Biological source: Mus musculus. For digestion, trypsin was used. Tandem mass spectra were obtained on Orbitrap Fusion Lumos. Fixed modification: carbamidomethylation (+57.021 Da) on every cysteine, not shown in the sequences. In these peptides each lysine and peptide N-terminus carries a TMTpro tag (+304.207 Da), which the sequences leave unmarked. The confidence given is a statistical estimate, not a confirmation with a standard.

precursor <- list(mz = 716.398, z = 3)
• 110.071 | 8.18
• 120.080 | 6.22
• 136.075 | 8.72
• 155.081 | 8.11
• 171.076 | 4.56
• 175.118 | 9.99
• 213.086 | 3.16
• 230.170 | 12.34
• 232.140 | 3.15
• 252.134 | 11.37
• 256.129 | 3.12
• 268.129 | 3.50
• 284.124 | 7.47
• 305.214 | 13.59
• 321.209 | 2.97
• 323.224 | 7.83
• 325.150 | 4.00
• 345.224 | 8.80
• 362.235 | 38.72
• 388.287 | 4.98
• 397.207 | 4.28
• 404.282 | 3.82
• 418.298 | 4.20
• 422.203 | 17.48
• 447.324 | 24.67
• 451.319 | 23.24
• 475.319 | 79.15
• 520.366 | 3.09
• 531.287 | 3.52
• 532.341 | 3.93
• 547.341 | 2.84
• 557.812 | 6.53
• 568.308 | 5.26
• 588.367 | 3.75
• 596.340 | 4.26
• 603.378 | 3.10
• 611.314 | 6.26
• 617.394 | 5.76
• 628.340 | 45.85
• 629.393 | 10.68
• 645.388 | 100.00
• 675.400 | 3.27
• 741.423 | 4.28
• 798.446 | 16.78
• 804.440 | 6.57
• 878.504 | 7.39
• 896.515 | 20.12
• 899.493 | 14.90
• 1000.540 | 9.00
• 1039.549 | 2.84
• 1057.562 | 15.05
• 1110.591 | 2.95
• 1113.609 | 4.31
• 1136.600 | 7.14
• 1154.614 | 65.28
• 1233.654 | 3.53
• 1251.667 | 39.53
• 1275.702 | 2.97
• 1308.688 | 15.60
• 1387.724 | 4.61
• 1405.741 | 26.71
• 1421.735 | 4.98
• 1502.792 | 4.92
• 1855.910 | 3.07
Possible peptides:
  GIP[+15.9949]GPPGPPGTTGLPGELGR | 90%
Formula: C89[13C]7H156N24[15N]2O29
Calculated mass: 2146.1707 Da
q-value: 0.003
From protein: Collagen alpha-1(IX) chain (Col9a1, Q05722)
Location: 358-377
Species: Mus musculus
Measured neutral mass: 2146.172 Da
Order not shown by the fragments: G16-E17
Matched peaks: [(155.081, "GP internal"), (171.076, "P[+15.9949]G internal"), (175.118, "y1"), (232.140, "y2"), (252.134, "GPP internal"), (256.129, "PGT internal"), (268.129, "P[+15.9949]GP internal"), (284.124, "PGE internal"), (305.214, "tag ion"), (345.224, "y3"), (362.235, "b1"), (397.207, "LPGE internal"), (422.203, "P[+15.9949]GPPG internal"), (447.324, "a2"), (475.319, "b2"), (531.287, "y5"), (588.367, "b3"), (611.314, "y6-NH3"), (617.394, "a4"), (628.340, "y6"), (645.388, "b4"), (741.423, "y7"), (798.446, "y8"), (878.504, "b7-H2O"), (896.515, "b7"), (899.493, "y9"), (1000.540, "y10"), (1039.549, "y11-H2O"), (1057.562, "y11"), (1136.600, "y12-H2O"), (1154.614, "y12"), (1233.654, "y13-H2O"), (1251.667, "y13"), (1308.688, "y14"), (1387.724, "y15-H2O"), (1405.741, "y15"), (1502.792, "y16")]